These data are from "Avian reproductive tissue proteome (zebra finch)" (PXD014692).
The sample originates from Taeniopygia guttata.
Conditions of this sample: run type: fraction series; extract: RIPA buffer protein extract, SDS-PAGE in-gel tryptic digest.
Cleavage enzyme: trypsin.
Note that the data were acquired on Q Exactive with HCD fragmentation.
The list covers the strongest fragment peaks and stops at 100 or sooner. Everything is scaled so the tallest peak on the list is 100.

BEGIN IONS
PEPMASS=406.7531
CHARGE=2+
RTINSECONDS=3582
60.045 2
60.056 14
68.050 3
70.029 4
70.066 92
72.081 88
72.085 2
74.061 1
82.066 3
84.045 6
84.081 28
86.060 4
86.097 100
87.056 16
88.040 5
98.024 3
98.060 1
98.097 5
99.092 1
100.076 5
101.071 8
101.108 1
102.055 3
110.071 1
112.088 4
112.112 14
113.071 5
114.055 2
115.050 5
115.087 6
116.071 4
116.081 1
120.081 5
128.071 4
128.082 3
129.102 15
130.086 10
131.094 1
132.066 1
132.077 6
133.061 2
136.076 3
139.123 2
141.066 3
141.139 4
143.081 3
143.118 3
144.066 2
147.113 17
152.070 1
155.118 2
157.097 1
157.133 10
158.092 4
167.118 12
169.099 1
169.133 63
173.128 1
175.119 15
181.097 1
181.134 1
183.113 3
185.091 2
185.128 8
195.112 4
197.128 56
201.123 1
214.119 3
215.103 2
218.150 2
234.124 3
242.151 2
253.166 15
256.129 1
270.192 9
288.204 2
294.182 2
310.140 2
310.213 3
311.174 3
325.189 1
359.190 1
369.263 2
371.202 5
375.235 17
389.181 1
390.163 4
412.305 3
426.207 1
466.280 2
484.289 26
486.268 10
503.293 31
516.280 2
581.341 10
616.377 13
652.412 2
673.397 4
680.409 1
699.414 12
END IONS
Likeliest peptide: [+26.0157]-LGLQSLR [85%]
PTMs: an acetaldehyde adduct on the N-terminus; Calculated monoisotopic mass: 811.4916 Da; Mass error: +0.1 ppm; Bonds covered: 6 of 6; Neutral mass: 811.492 Da
Peak assignments:
Imm-L/I: 86.097
a2+: 169.133
b2+: 197.128
y4+: 503.293
y3+: 375.235
y1+: 175.119
a1+: 112.112
y5+: 616.377
y4-NH3+: 486.268
y2-H2O+: 270.192
Imm-Q: 101.071
Imm-Q-NH3: 84.045
y1-NH3+: 158.092
y6+: 673.397
Imm-R-NH3: 112.088
b3+: 310.213
y2+: 288.204
Imm-S: 60.045